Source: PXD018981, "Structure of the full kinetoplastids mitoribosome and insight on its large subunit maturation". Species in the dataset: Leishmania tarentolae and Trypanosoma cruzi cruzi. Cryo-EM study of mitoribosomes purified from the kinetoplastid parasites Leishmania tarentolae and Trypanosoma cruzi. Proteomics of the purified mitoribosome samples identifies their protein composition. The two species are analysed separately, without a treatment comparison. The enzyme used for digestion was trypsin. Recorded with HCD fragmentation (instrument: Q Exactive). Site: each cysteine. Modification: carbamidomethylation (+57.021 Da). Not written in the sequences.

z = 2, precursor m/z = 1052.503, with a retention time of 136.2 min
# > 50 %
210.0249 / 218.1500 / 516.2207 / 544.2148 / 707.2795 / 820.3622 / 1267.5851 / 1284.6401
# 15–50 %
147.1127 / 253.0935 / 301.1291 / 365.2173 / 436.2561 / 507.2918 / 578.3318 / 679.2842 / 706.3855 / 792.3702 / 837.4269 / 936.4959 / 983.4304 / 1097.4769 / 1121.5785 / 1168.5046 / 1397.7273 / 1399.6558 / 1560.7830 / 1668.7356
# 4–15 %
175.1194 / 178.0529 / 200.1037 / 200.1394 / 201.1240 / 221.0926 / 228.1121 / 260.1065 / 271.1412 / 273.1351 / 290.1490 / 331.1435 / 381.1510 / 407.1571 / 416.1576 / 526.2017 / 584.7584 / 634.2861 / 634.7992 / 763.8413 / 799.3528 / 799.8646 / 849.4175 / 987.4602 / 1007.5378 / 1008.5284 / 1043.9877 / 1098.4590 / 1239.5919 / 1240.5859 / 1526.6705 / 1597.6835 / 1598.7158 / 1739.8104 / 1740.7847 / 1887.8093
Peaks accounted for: 147.1127: y1 +K; 218.1500: y2 +A; 365.2173: y3 +F; 436.2561: y4 +A; 507.2918: y5 +A; 578.3318: y6 +A; 706.3855: y7 +Q; 837.4269: y8 +M; 936.4959: y9 +V; 1007.5378: y10 +A; 1121.5785: y11 +N; 1284.6401: y12 +Y; 1397.7273: y13 +I; 1560.7830: y14 +Y; 849.4175: y15^2 +H; 221.0926: b2 +YG; 407.1571: b4 +AD; 544.2148: b5 +H; 707.2795: b6 +Y; 820.3622: b7 +I; 983.4304: b8 +Y; 1097.4769: b9 +N; 1168.5046: b10 +A; 584.7584: b10^2; 1267.5851: b11 +V; 634.2861: b11^2; 1526.6705: b13 +MQ; 763.8413: b13^2; 799.3528: b14^2 +A; 1668.7356: b15 +A; 1739.8104: b16 +A; 200.1394: y2-H2O; 201.1240: y2-NH3; 526.2017: b5-H2O; 516.2207: a5; 679.2842: a6; 792.3702: a7; 1043.9877: prec-NH3^2; 200.1037: internal-QA; 253.0935: internal-DH; 260.1065: internal-MQ; 271.1412: internal-QAA; 273.1351: internal-HY-CO; 290.1490: internal-AAF; 301.1291: internal-HY; 331.1435: internal-MQA; 381.1510: internal-GADH; 416.1576: internal-DHY
Top candidate: YGADHYIYNAVMQAAAFAK, 99%
Modified residues: none; Formula: C97H138N24O27S; Monoisotopic mass: 2102.9884 Da; Explained intensity: 86%; Backbone bonds with an ion: 16 of 18; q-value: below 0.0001; Protein match: Mitochondrial RNA binding complex 1 subunit (LtaPh_2119400, A0A640KLW5); Residues: 140-158; Taxon: Leishmania tarentolae; Observed mass: 2102.991 Da; Residues whose order the peaks leave open: Y1-G2, A3-D4